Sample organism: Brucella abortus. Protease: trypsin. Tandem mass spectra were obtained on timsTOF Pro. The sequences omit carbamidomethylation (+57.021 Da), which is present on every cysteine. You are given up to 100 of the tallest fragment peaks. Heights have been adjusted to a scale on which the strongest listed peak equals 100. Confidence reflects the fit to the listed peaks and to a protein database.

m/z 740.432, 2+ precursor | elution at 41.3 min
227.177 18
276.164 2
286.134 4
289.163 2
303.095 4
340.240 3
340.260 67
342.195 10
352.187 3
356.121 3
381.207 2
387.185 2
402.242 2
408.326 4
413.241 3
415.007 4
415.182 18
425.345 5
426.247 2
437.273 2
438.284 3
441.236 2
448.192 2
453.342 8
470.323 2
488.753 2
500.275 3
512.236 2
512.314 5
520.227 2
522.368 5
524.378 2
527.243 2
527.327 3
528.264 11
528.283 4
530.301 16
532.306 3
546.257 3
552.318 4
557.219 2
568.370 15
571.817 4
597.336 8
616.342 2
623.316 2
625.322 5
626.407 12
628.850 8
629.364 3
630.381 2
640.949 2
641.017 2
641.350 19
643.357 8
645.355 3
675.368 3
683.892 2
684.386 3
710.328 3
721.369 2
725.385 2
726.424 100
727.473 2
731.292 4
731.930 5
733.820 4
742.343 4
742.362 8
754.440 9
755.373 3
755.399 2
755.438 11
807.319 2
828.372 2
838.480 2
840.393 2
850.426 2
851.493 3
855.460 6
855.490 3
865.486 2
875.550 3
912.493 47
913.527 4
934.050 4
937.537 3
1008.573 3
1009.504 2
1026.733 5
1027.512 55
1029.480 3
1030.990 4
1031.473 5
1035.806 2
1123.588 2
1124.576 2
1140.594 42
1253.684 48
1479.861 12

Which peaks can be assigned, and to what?
b2 (227.177), y2 (289.163), b3 (340.260), y3 (402.242), internal IDGE (415.182), a4 (425.345), b4 (453.342), y5 (530.301), internal PVGALN (552.318), b5 (568.370), y6 (629.364), y13-NH3^2 (675.368), y13^2 (683.892), y7 (726.424), precursor-NH3^2 (731.930), b7 (754.440), b8 (851.493), y8 (855.460), y9 (912.493), y10-H2O (1009.504), y10 (1027.512), y11-NH3 (1123.588), y11 (1140.594), y12 (1253.684), precursor (1479.861)

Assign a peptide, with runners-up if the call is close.
IILIDGEPVGALNR
How sure: 0.99
Runners-up: none

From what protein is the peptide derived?
Glutathione synthetase (gshB, Q57AD1), residues 211 to 224.